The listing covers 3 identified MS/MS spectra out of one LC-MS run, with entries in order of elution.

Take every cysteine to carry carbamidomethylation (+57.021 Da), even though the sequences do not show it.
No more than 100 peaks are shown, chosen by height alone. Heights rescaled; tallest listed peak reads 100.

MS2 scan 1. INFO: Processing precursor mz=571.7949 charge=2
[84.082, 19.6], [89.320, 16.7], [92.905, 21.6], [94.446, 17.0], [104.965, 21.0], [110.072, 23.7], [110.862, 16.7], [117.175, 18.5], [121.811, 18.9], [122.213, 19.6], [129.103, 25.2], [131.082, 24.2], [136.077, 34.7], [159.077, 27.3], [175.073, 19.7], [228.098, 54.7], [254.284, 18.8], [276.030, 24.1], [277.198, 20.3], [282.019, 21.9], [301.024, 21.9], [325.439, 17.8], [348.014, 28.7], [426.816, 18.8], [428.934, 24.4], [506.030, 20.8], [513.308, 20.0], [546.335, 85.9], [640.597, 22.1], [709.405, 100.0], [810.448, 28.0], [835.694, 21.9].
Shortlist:
* ASSSTYGVSRK, 90%
Explained intensity: 48%
Protein's organism: Nitrospira moscoviensis
Peak assignments: 546.335 (y5) | 709.405 (y6) | 810.448 (y7) | 159.077 (b2) | 129.103 (y1-H2O) | 228.098 (b3-H2O) | 131.082 (a2) | 175.073 (internal-SS) | 84.082 (imm K-NH3) | 136.077 (imm Y)

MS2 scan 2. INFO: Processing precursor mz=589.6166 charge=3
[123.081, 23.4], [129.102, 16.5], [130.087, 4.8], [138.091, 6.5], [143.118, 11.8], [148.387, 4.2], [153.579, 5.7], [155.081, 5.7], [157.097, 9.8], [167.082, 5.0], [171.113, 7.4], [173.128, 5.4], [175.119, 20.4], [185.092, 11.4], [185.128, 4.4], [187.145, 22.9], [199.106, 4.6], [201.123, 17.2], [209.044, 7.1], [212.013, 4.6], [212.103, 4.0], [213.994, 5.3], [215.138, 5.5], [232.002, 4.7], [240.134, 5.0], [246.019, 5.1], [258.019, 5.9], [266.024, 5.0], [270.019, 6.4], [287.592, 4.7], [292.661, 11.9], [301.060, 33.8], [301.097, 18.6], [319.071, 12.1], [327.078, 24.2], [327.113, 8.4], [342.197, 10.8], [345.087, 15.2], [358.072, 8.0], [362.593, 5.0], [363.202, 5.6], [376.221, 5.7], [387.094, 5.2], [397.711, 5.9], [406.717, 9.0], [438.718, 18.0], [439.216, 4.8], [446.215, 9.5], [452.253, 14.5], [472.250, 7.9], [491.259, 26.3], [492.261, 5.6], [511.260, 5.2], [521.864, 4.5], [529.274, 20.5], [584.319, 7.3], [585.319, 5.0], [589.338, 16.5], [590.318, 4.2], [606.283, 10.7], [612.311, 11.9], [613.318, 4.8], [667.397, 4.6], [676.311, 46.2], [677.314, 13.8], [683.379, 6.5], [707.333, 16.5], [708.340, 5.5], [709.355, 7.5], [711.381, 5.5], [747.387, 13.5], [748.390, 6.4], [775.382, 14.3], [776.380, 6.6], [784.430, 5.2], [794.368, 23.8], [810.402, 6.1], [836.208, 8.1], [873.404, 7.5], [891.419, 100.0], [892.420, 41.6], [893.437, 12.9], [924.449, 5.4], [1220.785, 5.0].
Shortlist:
* SRVEGM(+15.99)VTPSTDQSTR, 99%
Explained intensity: 47%
Protein's organism: Nitrospira moscoviensis
Peak assignments: 175.119 (y1) | 363.202 (y3) | 491.259 (y4) | 606.283 (y5) | 707.333 (y6) | 794.368 (y7) | 891.419 (y8) | 446.215 (y8²⁺) | 472.250 (b4) | 529.274 (b5) | 676.311 (b6) | 775.382 (b7) | 438.718 (b8²⁺) | 873.404 (y8-H2O) | 511.260 (b5-H2O) | 612.311 (b6-CH4SO) | 711.381 (b7-CH4SO) | 747.387 (a7) | 439.216 (b8²⁺ M+1) | 492.261 (y4 M+1) | 613.318 (b6-CH4SO M+1) | 677.314 (b6 M+1) | 708.340 (y6 M+1) | 748.390 (a7 M+1) | 776.380 (b7 M+1) | 892.420 (y8 M+1)

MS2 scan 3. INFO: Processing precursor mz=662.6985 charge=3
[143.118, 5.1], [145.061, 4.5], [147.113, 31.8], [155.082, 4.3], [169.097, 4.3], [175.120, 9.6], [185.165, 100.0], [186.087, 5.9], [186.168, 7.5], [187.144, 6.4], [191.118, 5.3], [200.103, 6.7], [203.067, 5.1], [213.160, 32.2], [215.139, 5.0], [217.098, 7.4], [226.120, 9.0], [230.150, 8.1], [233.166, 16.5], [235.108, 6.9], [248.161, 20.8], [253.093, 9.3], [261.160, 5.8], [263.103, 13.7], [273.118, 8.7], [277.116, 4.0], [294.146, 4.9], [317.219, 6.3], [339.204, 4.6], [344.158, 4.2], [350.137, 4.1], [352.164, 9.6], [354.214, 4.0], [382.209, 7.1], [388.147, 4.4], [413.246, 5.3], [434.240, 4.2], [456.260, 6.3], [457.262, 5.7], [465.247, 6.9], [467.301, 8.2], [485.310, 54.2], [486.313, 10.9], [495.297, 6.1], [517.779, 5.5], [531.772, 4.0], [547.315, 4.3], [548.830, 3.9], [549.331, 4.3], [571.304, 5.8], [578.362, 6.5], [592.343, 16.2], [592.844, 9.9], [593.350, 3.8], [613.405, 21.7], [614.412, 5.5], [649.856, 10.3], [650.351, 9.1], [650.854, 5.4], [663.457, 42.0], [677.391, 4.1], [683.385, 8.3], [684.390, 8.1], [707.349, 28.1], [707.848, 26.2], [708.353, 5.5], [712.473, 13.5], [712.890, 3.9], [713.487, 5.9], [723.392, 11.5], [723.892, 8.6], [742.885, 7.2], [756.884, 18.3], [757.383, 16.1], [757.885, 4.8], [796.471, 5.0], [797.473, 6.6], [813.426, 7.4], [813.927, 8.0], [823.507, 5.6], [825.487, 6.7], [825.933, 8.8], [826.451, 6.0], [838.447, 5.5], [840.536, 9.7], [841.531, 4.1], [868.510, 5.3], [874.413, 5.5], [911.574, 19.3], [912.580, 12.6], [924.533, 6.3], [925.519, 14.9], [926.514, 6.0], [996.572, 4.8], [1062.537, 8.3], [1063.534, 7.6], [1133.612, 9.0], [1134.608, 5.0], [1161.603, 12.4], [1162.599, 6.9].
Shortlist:
* (-17.03)-QTVAGLRESHVHDVIITK, 90%
Explained intensity: 24%
Protein's organism: Nitrospira moscoviensis
Peak assignments: 147.113 (y1) | 248.161 (y2) | 825.487 (y7) | 413.246 (y7²⁺) | 838.447 (b8) | 1062.537 (b10) | 531.772 (b10²⁺) | 1161.603 (b11) | 707.349 (b13²⁺) | 756.884 (b14²⁺) | 813.426 (b15²⁺) | 230.150 (y2-H2O) | 294.146 (b3-H2O) | 1133.612 (a11) | 707.848 (b13²⁺ M+1) | 708.353 (b13²⁺ M+2) | 757.383 (b14²⁺ M+1) | 757.885 (b14²⁺ M+2) | 813.927 (b15²⁺ M+1) | 1063.534 (b10 M+1) | 1134.608 (a11 M+1) | 1162.599 (b11 M+1)
Looks chimeric with: GDGPAGAILNPSPR/2 at m/z 661.35, with 175.120 (y1) | 456.260 (y4) | 683.385 (y6) | 796.471 (y7) | 924.533 (y9)

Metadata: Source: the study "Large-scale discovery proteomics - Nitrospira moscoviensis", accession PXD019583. The biological source of the sample is Nitrospira moscoviensis. Proteins were digested with trypsin. Data were collected on Q Exactive.